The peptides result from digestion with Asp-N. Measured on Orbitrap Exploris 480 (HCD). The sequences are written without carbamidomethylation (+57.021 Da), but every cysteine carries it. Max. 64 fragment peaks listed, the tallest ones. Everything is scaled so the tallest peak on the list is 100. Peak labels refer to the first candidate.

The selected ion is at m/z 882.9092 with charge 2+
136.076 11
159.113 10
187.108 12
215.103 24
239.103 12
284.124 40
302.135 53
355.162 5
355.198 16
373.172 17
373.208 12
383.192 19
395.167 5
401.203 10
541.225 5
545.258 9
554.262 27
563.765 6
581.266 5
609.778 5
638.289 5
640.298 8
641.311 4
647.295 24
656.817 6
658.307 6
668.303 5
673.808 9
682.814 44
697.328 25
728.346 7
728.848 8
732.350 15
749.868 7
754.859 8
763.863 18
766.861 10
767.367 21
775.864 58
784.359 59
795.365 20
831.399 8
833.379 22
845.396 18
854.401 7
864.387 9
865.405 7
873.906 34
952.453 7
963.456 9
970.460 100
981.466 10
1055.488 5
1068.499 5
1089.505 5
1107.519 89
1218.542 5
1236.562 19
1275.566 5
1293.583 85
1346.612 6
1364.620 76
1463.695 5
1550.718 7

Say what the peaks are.
y2 +YG 239.103, y7 697.328, y8 +S 784.359, y10 +SV 970.460, y11 +H 1107.519, y11 2+ 554.262, y12 +E 1236.562, y13 +G 1293.583, y13 2+ 647.295, y14 +A 1364.620, y14 2+ 682.814, y15 +V 1463.695, y15 2+ 732.350, y16 +S 1550.718, y16 2+ 775.864, y17 2+ +D 833.379, b2 +VD 215.103, b3 +S 302.135, b4 +V 401.203, b7 +AGE 658.307, b8 +H 795.365, b10 +SV 981.466, b11 +S 1068.499, b13 2+ +GR 641.311, b15 2+ +SS 728.346, b16 2+ +A 763.863, b17 2+ +Y 845.396, y10-H2O 952.453, y11-H2O 1089.505, y11-H2O 2+ 545.258, y12-H2O 1218.542, y12-H2O 2+ 609.778, y13-H2O 1275.566, y13-H2O 2+ 638.289, y14-H2O 1346.612, y14-H2O 2+ 673.808, y16-H2O 2+ 766.861, b3-H2O 284.124, b4-H2O 383.192, b9-H2O 864.387, b10-H2O 963.456, b16-H2O 2+ 754.859, a2 187.108, a4 373.208, a8 767.367, precursor-H2O 2+ 873.906, DSVA internal 373.172, AGEH internal 395.167, imm Y 136.076, b15 2+ 13C 728.848

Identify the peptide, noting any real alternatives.
VDSVAGEHSVSGRSSAYG
Chance of being right: 99%
Other candidates: none

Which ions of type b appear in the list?
b2, b3, b4, b7, b8, b10, b11, b13, b15, b16 and b17.

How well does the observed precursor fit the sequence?
Calculated m/z: 882.9110; error: -2.0 ppm.

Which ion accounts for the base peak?
The signal at m/z 970.460 is annotated y10: the last 10 residues (SVSGRSSAYG), charge 1+.

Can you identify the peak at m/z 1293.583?
m/z 1293.583 is identified as y13, representing the last 13 residues (GEHSVSGRSSAYG), charge 1+.